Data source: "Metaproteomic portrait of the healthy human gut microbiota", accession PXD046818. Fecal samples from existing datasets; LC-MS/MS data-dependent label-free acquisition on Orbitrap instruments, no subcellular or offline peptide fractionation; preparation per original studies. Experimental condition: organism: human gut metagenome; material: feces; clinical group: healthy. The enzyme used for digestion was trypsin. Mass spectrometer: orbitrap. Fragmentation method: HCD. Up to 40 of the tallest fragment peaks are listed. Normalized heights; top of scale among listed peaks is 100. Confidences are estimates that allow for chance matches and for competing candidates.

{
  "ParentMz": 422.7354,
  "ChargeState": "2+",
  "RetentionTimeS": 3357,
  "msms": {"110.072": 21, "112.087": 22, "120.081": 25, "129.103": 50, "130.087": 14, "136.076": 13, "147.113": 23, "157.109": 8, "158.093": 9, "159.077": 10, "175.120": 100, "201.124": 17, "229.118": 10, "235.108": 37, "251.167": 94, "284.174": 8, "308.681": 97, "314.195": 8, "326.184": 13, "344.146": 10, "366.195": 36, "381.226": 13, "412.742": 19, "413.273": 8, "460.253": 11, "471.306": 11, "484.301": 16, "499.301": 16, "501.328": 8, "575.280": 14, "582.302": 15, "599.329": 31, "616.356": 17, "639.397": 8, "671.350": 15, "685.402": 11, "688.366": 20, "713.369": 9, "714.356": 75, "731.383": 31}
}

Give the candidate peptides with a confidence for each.
IDDAVRR
Match confidence: probable, 95%

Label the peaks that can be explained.
112.09 [imm R-NH3], 157.11 [y1-H2O], 158.09 [y1-NH3], 175.12 [y1], 201.12 [a2], 229.12 [b2], 251.17 [y4 2+], 308.68 [y5 2+], 314.20 [y2-NH3], 344.15 [b3], 366.20 [y6 2+], 484.30 [y4-NH3], 501.33 [y4], 599.33 [y5-NH3], 616.36 [y5], 713.37 [y6-H2O], 714.36 [y6-NH3], 731.38 [y6]

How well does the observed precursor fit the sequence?
The error is 0.0 ppm, given a calculated m/z of 422.7354.

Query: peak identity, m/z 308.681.
The peak at m/z 308.681 is y5 2+: the last 5 residues (DAVRR), charge 2+.

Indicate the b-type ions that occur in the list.
b2 and b3.